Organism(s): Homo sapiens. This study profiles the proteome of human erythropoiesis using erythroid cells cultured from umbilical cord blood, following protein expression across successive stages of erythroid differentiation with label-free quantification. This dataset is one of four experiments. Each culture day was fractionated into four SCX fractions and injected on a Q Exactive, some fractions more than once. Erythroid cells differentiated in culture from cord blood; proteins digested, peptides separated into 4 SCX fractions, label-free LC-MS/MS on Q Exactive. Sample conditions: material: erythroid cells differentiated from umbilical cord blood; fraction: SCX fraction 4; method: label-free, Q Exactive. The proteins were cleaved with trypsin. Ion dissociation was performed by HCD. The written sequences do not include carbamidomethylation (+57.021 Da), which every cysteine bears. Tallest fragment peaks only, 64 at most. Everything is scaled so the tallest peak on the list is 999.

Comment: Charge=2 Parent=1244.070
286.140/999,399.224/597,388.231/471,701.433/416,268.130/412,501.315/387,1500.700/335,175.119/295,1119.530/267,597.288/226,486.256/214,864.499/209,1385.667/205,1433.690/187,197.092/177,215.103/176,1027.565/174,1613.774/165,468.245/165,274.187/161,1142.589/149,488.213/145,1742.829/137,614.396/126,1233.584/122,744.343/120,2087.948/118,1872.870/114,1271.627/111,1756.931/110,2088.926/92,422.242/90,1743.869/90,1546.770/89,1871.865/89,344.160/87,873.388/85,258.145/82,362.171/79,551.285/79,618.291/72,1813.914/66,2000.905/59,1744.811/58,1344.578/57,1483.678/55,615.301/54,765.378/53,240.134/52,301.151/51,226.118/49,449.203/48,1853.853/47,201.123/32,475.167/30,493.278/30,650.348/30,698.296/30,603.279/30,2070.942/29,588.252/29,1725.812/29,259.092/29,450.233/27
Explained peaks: 175.119 = y1 +R, 274.187 = y2 +V, 388.231 = y3 +N, 501.315 = y4 +L, 614.396 = y5 +L, 701.433 = y6 +S, 864.499 = y7 +Y, 1027.565 = y8 +Y, 1142.589 = y9 +D, 1271.627 = y10 +E, 1385.667 = y11 +N, 1500.700 = y12 +D, 1613.774 = y13 +L, 1742.829 = y14 +E, 1871.865 = y15 +E, 2000.905 = y16 +E, 2087.948 = y17 +S, 1483.678 = y12-NH3, 1725.812 = y14-NH3, 1853.853 = y15-H2O, 2070.942 = y17-NH3, 201.123 = int LS, 259.092 = int EE, 475.167 = int SEEE, 1872.870 = y15 isotope
ID: (+43.01)-ATALSEEELDNEDYYSLLNVR
Match probability: 99%
Other candidates: none close
PTMs: carbamylation on the N-terminus | Monoisotopic mass: 2486.1449 Da | Intensity explained: 42% | Species: Homo sapiens | Measured neutral mass: 2486.125 Da | Residues whose order the peaks leave open: A1-L4